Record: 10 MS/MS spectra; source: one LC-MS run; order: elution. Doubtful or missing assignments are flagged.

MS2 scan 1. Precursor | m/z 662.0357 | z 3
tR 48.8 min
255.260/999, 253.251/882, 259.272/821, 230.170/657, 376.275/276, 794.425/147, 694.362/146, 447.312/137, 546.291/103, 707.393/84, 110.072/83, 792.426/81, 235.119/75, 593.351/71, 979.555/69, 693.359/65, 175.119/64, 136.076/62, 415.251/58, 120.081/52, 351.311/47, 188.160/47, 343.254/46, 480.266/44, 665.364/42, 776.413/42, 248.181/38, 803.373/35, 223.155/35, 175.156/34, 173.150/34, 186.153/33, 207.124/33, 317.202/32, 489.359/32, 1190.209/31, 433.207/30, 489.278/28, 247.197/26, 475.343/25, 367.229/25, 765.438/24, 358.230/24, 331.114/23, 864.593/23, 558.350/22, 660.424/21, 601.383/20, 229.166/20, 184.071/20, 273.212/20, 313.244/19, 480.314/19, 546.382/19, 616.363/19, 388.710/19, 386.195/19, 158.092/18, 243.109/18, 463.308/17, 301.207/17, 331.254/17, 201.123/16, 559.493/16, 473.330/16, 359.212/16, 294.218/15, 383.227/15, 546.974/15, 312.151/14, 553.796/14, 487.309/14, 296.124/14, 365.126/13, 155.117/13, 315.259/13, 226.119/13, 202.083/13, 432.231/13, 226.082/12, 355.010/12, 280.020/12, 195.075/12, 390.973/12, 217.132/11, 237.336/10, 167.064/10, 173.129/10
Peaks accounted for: 136.076 = Y immonium; 230.170 = intact tag; 317.202 = b1; 376.275 = y1; 447.312 = y2; 480.266 = b2; 546.382 = y3; 593.351 = b3; 660.424 = y4; 707.393 = b4; 776.413 = b5-H2O; 794.425 = b5
Match: (+229.16)-SYLNSLNQSSNVAK(+229.16) via the M+1 peak (confidence 0.85)
Modified residues: a TMT 6/10/11-plex tag on the N-terminus and a TMT 6/10/11-plex tag on K14; Theoretical neutral mass: 1982.0838 Da; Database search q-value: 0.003; Taxon: Pisum sativum; Order taken from the database: L6-S10

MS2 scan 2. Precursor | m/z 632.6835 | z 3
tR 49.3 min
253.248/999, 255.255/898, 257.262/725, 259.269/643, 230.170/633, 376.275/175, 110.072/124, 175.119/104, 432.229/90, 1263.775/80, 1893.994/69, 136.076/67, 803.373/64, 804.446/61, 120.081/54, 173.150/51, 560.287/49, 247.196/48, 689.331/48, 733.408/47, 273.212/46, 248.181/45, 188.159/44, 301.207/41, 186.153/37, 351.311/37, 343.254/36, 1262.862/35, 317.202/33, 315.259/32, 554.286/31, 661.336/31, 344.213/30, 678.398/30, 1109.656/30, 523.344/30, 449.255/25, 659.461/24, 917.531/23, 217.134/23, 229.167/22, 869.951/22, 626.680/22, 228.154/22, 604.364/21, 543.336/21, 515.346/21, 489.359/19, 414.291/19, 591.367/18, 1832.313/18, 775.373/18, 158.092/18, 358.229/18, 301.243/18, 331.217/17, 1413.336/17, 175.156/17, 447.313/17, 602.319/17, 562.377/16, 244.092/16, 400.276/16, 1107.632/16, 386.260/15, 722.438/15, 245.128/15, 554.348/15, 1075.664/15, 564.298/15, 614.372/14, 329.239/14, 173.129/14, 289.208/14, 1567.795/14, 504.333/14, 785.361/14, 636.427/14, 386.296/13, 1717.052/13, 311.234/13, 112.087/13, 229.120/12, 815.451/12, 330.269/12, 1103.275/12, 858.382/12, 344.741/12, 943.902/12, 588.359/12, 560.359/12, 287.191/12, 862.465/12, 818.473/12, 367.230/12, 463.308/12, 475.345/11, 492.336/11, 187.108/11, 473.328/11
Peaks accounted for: 110.072 = H immonium; 120.081 = F immonium; 136.076 = Y immonium; 230.170 = intact tag; 315.259 = a1; 343.254 = b1; 376.275 = y1; 504.333 = y2; 591.367 = y3; 604.364 = b3; 626.680 = prec-NH3(3+); 678.398 = y4; 733.408 = b4; 804.446 = b5; 815.451 = y5; 917.531 = b6
Match: (+229.16)-LFNEALYHSSQK(+229.16) via the M+1 peak (confidence 0.90)
Modified residues: a TMT 6/10/11-plex tag on the N-terminus and a TMT 6/10/11-plex tag on K12; Theoretical neutral mass: 1894.0354 Da; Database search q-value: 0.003; Taxon: Pisum sativum; Order taken from the database: F2-N3

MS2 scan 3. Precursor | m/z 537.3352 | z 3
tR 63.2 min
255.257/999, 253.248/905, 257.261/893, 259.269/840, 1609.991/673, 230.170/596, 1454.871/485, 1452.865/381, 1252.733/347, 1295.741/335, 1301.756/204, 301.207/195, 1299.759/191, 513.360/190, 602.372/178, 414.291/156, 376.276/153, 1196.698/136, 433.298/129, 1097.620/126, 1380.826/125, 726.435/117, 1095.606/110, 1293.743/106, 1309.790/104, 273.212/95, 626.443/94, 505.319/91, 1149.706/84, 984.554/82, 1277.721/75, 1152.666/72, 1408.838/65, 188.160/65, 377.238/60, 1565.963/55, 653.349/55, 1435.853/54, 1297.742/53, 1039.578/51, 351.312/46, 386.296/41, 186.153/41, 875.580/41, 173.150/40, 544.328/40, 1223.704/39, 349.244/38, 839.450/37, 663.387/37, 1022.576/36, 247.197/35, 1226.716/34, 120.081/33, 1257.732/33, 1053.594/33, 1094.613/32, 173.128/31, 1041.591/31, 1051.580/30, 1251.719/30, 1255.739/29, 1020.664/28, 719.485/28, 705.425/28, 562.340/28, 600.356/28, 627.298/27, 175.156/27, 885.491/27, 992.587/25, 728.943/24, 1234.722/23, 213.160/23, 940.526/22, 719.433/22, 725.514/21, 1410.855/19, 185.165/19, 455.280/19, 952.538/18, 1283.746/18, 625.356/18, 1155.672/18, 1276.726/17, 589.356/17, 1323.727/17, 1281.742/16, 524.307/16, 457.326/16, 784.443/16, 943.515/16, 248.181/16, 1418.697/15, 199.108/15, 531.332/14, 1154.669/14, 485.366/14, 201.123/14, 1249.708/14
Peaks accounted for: none
Match: unassigned

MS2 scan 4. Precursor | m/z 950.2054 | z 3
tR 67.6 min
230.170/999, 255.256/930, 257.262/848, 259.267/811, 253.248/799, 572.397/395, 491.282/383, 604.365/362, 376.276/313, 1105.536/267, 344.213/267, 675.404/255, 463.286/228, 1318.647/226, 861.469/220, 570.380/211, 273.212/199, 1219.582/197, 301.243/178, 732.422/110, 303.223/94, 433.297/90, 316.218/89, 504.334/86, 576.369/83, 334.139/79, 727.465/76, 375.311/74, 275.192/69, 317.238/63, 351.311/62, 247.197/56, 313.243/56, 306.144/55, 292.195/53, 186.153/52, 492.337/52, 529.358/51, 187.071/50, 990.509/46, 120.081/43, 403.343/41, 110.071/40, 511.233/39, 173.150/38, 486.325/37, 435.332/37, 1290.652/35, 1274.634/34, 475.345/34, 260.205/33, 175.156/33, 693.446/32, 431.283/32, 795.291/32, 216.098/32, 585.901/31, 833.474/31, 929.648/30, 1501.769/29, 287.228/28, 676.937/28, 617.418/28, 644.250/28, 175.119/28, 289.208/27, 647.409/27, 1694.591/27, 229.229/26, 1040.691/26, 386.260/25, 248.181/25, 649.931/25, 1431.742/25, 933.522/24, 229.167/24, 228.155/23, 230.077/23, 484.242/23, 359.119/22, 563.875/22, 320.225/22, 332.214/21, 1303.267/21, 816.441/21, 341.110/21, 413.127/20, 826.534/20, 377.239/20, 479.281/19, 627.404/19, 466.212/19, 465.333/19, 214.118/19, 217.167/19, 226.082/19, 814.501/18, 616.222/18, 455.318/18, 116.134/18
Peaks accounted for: 120.081 = F immonium; 230.170 = intact tag; 316.218 = a1; 341.110 = EDN-H2O internal; 344.213 = b1; 359.119 = EDN internal; 376.276 = y1; 463.286 = a2; 475.345 = y2; 491.282 = b2; 576.369 = a3; 604.365 = b3; 647.409 = a4; 675.404 = b4; 732.422 = b5; 833.474 = a6; 861.469 = b6; 990.509 = b7; 1105.536 = b8; 1219.582 = b9; 1290.652 = a10; 1318.647 = b10; 1431.742 = b11
Match: (+229.16)-NFLAGEEDNVISQIQ(+0.98)K(+229.16)QVK(+229.16) (confidence 0.30) or (+229.16)-NFLAGEEDNVISQIQK(+229.16)Q(+0.98)VK(+229.16) (confidence 0.20) or (+229.16)-NFLAGEEDNVISQ(+0.98)IQK(+229.16)QVK(+229.16) (confidence 0.20) or (+229.16)-NFLAGEEDNVISQIQK(+229.16)QVK(+229.16) via the M+1 peak (confidence 0.15)
Either deamidation, or the instrument picked a heavier isotope.
Taxon: Pisum sativum

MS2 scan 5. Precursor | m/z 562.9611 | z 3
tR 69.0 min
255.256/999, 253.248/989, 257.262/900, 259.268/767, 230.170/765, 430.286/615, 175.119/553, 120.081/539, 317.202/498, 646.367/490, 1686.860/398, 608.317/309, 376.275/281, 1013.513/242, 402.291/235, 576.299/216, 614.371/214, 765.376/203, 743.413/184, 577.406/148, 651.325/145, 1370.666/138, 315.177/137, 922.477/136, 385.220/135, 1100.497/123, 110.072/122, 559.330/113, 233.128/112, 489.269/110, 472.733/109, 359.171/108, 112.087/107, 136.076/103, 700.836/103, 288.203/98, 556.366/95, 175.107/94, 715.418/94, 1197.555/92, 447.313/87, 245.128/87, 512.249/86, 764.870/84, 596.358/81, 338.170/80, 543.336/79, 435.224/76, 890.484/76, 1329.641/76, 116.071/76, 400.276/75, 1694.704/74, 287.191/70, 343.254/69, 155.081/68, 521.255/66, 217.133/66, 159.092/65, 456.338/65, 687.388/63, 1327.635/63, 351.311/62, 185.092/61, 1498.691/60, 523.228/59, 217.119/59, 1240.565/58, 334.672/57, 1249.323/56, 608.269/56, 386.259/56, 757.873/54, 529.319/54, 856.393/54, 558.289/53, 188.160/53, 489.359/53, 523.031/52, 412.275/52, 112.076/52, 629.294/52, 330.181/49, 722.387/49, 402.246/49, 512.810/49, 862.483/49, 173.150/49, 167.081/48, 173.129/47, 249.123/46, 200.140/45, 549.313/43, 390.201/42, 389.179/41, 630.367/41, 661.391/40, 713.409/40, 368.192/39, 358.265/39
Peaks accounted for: 112.087 = R-NH3 immonium; 120.081 = F immonium; 175.119 = y1; 230.170 = intact tag; 288.203 = y2; 315.177 = y5-NH3(2+); 317.202 = b1; 359.171 = PFN internal; 385.220 = y3-NH3; 402.246 = y3; 402.291 = a2; 412.275 = b2-H2O; 430.286 = b2; 472.733 = y7(2+); 549.313 = y4; 596.358 = b4-H2O; 614.371 = b4; 629.294 = y10(2+); 646.367 = y5; 715.418 = a5; 743.413 = b5; 862.483 = a6; 890.484 = b6; 1240.565 = y10-NH3; 1370.666 = y11; 1686.860 = prec
Match: (+229.16)-SLPSEFEPFNLR with a sodium ion in place of a proton (+21.982 Da); the site is not settled (confidence 0.90)

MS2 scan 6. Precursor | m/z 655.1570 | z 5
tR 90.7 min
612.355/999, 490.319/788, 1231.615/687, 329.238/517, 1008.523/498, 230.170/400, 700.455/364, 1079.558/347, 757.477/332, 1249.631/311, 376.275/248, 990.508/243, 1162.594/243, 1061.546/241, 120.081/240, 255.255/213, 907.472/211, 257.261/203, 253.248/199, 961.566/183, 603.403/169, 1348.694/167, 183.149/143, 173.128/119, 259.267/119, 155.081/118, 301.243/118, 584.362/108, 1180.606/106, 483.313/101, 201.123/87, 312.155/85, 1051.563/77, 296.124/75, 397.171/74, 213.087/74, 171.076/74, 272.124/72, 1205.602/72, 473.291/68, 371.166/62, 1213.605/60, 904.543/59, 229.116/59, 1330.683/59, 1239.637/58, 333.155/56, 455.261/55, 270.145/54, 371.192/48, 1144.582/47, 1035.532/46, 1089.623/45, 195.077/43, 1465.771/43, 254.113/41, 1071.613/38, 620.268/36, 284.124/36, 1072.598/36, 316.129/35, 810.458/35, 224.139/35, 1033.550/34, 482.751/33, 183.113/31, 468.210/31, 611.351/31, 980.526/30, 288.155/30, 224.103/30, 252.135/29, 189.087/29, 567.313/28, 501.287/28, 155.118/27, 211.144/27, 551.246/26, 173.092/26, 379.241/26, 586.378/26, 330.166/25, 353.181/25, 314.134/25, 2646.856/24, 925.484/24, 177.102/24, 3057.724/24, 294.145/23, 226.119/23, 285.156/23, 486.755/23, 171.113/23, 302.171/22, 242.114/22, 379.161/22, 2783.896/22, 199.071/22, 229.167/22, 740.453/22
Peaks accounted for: 120.081 = F immonium; 155.081 = PG internal; 171.076 = DT(-18.01)-CO internal; 173.092 = AT internal; 173.128 = TV-CO internal; 183.113 = TV-H2O internal; 183.149 = PI-CO internal; 189.087 = TS internal; 199.071 = DT(-18.01) internal; 201.123 = TV internal; 211.144 = PI internal; 229.116 = VE internal; 230.170 = intact tag; 270.145 = TSV-H2O internal; 284.124 = PGE internal; 285.156 = VQG internal; 288.155 = TSV internal; 296.124 = PTD-H2O internal; 301.243 = a1; 302.171 = TVT internal; 312.155 = VET-H2O internal; 314.134 = PTD internal; 329.238 = b1; 330.166 = VET internal; 333.155 = QGF internal; 376.275 = y1; 379.241 = y5(2+); 397.171 = PTDT(-18.01) internal; 468.210 = PTDT(-18.01)A internal; 473.291 = y2-NH3; 483.313 = b3; 490.319 = y2; 584.362 = a4; 586.378 = y3-NH3; 603.403 = y3; 612.355 = b4; 700.455 = y4; 740.453 = y5-NH3; 757.477 = y5; 810.458 = b6; 904.543 = y6; 907.472 = b7-H2O; 925.484 = b7; 961.566 = y7; 980.526 = a8; 990.508 = b8-H2O; 1008.523 = b8; 1051.563 = a9; 1061.546 = b9-H2O; 1072.598 = y8-NH3; 1079.558 = b9; 1089.623 = y8; 1162.594 = b10-H2O; 1180.606 = b10; 1249.631 = b11-H2O; 1348.694 = b12-H2O; 1465.771 = b13
Match: (+229.16)-VPGEPTDT(-18.01)ATSVVETVTSTVQGFGPINK(+229.16) (confidence 0.70) or (+229.16)-VPGEPTD(-18.01)TATSVVETVTSTVQGFGPINK(+229.16) (confidence 0.20)
Too few site-determining ions to place the modification firmly.
Taxon: Pisum sativum

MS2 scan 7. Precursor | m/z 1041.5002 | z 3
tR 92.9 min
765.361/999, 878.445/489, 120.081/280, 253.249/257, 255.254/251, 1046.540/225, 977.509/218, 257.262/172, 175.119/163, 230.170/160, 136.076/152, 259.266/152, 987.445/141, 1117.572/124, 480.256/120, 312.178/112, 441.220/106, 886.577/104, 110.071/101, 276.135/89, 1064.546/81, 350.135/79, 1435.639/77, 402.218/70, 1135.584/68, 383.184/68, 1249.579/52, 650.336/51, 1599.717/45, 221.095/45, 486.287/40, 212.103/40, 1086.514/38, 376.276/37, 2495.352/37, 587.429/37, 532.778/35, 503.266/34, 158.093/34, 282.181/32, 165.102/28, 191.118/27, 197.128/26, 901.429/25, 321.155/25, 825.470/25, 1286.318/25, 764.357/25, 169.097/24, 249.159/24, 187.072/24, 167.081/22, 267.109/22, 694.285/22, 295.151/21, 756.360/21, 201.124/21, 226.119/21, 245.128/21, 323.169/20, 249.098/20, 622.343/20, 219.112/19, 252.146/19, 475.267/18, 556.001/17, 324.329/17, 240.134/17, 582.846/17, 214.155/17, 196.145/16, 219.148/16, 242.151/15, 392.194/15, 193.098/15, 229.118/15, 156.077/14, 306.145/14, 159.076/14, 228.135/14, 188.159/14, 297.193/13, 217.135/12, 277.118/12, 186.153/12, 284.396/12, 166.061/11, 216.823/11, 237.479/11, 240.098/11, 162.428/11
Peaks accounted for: 110.071 = H immonium; 120.081 = F immonium; 136.076 = Y immonium; 158.093 = y1-NH3; 159.076 = SA internal; 175.119 = y1; 187.072 = GE internal; 191.118 = AF-CO internal; 201.124 = SI internal; 214.155 = QI-CO internal; 219.112 = AF internal; 229.118 = DI internal; 230.170 = intact tag; 242.151 = QI internal; 249.098 = EH-H2O internal; 267.109 = EH internal; 276.135 = FQ internal; 295.151 = y2-NH3; 306.145 = SAF internal; 312.178 = y2; 350.135 = YGE internal; 402.218 = b2; 441.220 = y3; 475.267 = a3; 503.266 = b3; 622.343 = a4; 650.336 = b4; 756.360 = y6; 765.361 = b5; 878.445 = b6; 977.509 = b7; 987.445 = y9; 1046.540 = b8-H2O; 1064.546 = b8; 1086.514 = y10; 1117.572 = b9-H2O; 1135.584 = b9; 1249.579 = y11; 1435.639 = y13
Match: (+229.16)-GDTFDIVSAFQIYGEYVSGSISDEHR via the M+1 peak (confidence 0.65) or (+229.16)-GDTFDIVSAFQ(+0.98)IYGEYVSGSISDEHR (confidence 0.35)
Either deamidation, or the instrument picked a heavier isotope.
Taxon: Pisum sativum

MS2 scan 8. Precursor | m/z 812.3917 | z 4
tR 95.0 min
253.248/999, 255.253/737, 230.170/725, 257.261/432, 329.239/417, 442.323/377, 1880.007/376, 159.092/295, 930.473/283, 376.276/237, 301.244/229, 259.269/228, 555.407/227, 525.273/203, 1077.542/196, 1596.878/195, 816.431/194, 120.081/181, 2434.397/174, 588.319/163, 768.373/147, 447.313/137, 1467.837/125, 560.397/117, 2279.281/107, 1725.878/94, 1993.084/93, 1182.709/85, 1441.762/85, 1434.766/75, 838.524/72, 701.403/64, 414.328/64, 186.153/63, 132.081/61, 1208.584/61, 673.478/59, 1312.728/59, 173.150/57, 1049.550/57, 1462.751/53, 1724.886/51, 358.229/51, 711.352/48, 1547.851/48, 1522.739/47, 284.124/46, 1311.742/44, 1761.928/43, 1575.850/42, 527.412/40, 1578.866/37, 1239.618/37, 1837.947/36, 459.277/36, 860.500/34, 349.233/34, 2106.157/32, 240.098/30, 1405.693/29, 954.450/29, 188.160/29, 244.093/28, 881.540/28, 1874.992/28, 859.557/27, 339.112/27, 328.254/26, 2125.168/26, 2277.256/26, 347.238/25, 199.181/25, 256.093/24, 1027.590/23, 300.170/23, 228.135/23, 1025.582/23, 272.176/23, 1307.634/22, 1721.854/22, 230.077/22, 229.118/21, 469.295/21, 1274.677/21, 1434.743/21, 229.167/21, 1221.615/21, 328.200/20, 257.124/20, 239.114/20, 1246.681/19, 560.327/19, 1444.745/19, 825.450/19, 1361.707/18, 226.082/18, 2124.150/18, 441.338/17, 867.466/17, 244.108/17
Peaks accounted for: 120.081 = F immonium; 159.092 = W immonium; 230.170 = intact tag; 358.229 = b1; 376.276 = y1; 459.277 = b2; 525.273 = y2; 560.327 = a3; 588.319 = b3; 701.403 = b4; 711.352 = y3; 768.373 = y4; 816.431 = b5; 930.473 = b6; 954.450 = y5; 1049.550 = a7; 1077.542 = b7; 1208.584 = b8
Match: [+229.1629]-QTEIDNFMVQQLDGTVNEWGWC[+45.9877]K[+229.1629] via the M+1 peak (confidence 0.60) or [+229.1629]-QTEIDNFMVQQLDGTVN[+0.9840]EWGWC[+45.9877]K[+229.1629] (confidence 0.20) or [+229.1629]-QTEIDNFMVQQ[+0.9840]LDGTVNEWGWC[+45.9877]K[+229.1629] (confidence 0.05) or [+229.1629]-QTEIDNFMVQ[+0.9840]QLDGTVNEWGWC[+45.9877]K[+229.1629] (confidence 0.05)
Either deamidation, or the instrument picked a heavier isotope.

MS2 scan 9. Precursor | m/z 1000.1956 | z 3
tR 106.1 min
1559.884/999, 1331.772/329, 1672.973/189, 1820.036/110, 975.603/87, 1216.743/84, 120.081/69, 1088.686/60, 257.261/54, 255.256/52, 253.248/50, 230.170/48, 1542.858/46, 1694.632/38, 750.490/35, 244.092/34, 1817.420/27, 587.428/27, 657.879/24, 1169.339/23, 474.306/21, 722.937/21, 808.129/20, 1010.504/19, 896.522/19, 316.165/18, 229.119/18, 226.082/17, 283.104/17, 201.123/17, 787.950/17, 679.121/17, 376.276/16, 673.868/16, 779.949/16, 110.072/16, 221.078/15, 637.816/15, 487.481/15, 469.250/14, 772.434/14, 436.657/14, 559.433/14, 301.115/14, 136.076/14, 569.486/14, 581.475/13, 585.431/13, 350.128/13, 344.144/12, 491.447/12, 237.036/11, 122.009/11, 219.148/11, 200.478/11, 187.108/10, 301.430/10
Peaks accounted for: 120.081 = F immonium; 136.076 = Y immonium; 187.108 = VS internal; 201.123 = DL-CO internal; 229.119 = DL internal; 230.170 = intact tag; 237.036 = SC[+45.9877] internal; 244.092 = QD internal; 283.104 = NEG-H2O internal; 301.115 = NEG internal; 344.144 = DLD internal; 559.433 = a1; 587.428 = b1; 657.879 = b7-NH3(2+); 722.937 = b8(2+); 750.490 = b2; 975.603 = b4; 1088.686 = b5; 1216.743 = b6; 1331.772 = b7; 1542.858 = b9-NH3; 1559.884 = b9; 1672.973 = b10; 1820.036 = b11
Match: [+229.1629]-K[+229.1629]YPQLQDLDLFVSC[+45.9877]VEINEGAL (confidence 0.90)

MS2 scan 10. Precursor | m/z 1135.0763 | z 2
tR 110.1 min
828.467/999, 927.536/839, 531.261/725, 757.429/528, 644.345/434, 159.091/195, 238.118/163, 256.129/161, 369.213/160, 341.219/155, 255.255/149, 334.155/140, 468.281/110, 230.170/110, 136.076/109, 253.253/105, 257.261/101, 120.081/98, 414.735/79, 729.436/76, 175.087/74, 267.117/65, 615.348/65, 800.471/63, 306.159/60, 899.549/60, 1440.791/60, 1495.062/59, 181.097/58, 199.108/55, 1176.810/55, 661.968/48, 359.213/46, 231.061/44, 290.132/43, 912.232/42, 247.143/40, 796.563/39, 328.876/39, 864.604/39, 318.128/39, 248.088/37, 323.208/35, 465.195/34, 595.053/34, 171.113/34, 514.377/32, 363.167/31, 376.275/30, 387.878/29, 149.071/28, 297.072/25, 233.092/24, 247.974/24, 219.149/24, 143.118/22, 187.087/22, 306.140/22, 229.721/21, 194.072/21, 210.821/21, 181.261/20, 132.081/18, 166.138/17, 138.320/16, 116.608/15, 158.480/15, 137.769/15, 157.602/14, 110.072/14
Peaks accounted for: 120.081 = F immonium; 136.076 = Y immonium; 143.118 = AV-CO internal; 159.091 = W immonium; 171.113 = AV internal; 181.097 = PT-H2O internal; 199.108 = PT internal; 219.149 = VF-CO internal; 230.170 = intact tag; 231.061 = y2-NH3; 238.118 = PTG-H2O internal; 247.143 = VF internal; 248.088 = y2; 256.129 = PTG internal; 290.132 = WM-CO internal; 306.159 = FW-CO internal; 318.128 = WM internal; 334.155 = FW internal; 359.213 = b1; 369.213 = AVPT internal; 465.195 = FWM internal; 468.281 = PTGIV internal; 531.261 = b3; 615.348 = PTGIVF internal; 644.345 = b4; 729.436 = a5; 757.429 = b5; 800.471 = a6; 828.467 = b6; 927.536 = b7
Match: (+229.16)-EGDIIAVPTGIVFWMYND (confidence 0.85)
Modified residues: a TMT 6/10/11-plex tag on the N-terminus; Theoretical neutral mass: 2268.1339 Da; Mass error: +1.8 ppm; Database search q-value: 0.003; Order taken from the database: G2-D3, P8-Y16, N17-D18

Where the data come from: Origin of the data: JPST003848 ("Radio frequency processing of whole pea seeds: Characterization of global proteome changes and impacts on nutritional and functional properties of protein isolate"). Species: Lathyrus oleraceus subsp. oleraceus. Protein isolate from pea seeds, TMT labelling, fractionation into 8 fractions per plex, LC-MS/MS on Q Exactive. Cleavage enzyme: trypsin. The mass spectrometer used for acquisition was Q Exactive.